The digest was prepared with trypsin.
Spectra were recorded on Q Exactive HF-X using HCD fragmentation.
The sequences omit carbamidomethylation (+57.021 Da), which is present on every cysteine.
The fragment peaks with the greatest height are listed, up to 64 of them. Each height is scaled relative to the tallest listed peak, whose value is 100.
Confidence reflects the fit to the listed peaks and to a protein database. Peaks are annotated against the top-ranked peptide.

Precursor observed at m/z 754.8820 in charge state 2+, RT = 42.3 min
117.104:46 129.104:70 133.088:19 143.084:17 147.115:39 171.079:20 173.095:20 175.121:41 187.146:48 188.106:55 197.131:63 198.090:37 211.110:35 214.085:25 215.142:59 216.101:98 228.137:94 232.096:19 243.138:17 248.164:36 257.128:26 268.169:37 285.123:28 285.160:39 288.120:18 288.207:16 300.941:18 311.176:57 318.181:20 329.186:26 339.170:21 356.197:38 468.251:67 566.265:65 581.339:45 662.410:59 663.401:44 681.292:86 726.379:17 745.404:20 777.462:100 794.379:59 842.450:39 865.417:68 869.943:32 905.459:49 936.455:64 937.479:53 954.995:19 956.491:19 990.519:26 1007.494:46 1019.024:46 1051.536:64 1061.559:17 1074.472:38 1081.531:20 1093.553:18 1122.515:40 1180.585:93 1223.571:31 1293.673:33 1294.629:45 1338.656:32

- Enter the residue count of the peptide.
  13 residues.

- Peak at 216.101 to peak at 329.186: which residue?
  Delta = 113.085; match: leucine or isoleucine (L/I) (residue mass 113.084).

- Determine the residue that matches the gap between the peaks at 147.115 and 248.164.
  The match is threonine (T): gap 101.049, residue mass 101.048.

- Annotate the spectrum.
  {"y1 +K": 147.12, "y2 +T": 248.16, "y4 +GY": 468.25, "y5 +L": 581.34, "y7 +PV": 777.46, "y9 +NC": 1051.54, "y10 +E": 1180.59, "y11 +L": 1293.67, "b2 +NT": 216.10, "b3 +L": 329.19, "y1-H2O": 129.10, "b2-H2O": 198.09, "b3-H2O": 311.18, "a2": 188.11}

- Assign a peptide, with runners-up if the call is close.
  1. NTLENCPVLGYTK [0.99]
Likely interfering peptide: VQGAVAGVMISASHNPAQDNGIK, charge 3, m/z 755.39; its peaks: b2 228.14, b3 285.16, b4 356.20, y8 842.45, y9 956.49, y10 1093.55, y13 1338.66